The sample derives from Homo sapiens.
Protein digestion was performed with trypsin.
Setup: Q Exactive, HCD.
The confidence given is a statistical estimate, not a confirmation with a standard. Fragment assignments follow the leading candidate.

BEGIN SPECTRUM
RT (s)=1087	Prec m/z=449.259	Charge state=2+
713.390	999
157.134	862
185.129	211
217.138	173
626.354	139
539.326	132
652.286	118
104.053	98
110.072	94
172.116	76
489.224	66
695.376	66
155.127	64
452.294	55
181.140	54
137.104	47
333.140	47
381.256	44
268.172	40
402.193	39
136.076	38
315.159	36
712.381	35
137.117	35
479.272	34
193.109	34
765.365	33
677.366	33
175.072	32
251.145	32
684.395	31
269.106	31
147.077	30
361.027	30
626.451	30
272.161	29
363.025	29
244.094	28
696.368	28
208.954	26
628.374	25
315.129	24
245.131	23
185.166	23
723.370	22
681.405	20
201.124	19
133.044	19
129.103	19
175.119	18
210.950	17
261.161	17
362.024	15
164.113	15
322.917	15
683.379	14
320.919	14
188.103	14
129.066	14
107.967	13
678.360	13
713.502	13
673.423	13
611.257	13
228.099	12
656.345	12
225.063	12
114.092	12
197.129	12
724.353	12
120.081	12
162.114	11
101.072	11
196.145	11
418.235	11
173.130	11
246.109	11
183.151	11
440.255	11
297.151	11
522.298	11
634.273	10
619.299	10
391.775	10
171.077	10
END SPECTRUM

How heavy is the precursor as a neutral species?
896.503 Da; that is (m/z − 1.00728) times 2.

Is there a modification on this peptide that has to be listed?
Yes. The peptide carries the following: a heavy SILAC label on R9.

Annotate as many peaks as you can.
internal SS-CO 147.077 | a2 157.134 | y1-NH3 164.113 | internal IS-CO 173.130 | internal SS 175.072 | y1 181.140 | b2 185.129 | internal IS 201.124 | internal SSA-H2O 228.099 | internal SSA 246.109 | y2-NH3 251.145 | y5-H2O++ 261.161 | y2 268.172 | b3 272.161 | internal SSSA 333.140 | y3 381.256 | prec-H2O++ 440.255 | y4 452.294 | y5-NH3 522.298 | y5 539.326 | y6 626.354 | y7-H2O 695.376 | y7-NH3 696.368 | y7 713.390

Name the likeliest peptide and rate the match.
- AISSSAISR[Label:13C(6)] - near certain

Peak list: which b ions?
b2 and b3.

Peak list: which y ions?
y1, y2, y3, y4, y5, y6 and y7.

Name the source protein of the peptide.
Cleavage and polyadenylation specificity factor subunit 6 (CPSF6, Q16630), residues 423 to 431.

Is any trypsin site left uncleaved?
Missed cleavages: none.